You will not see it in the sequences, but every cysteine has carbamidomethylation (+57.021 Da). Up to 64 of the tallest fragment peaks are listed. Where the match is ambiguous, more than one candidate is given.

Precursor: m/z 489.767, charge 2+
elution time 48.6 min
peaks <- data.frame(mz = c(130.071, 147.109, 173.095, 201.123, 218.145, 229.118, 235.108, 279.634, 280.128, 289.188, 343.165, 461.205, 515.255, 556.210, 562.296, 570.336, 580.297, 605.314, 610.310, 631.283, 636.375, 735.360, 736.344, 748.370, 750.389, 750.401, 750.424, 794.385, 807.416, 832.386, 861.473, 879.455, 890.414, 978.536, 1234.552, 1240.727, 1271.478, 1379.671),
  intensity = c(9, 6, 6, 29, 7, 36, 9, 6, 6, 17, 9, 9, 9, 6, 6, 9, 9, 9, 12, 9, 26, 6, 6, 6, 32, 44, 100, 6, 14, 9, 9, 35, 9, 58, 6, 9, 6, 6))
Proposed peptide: VENFSIAAK, 99%
Chemical formula: C44H71N11O14
Observed mass: 977.519 Da
Order not fixed by the main ion series: F4-I6, A7-K9
Identified fragments:
- 750.424: y7
- 978.536: precursor
- 229.118: b2
- 879.455: y8
- 201.123: a2
- 636.375: y6
- 289.188: y3
- 343.165: b3
- 235.108: FS internal

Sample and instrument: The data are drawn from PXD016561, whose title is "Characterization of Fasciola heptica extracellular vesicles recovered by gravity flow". Species of origin: Fasciola hepatica. Sample conditions: material: extracellular vesicles from excretory-secretory products; time: adult stage, 5 h culture; extract: gravity flow dialysis isolation. Cleaved with trypsin.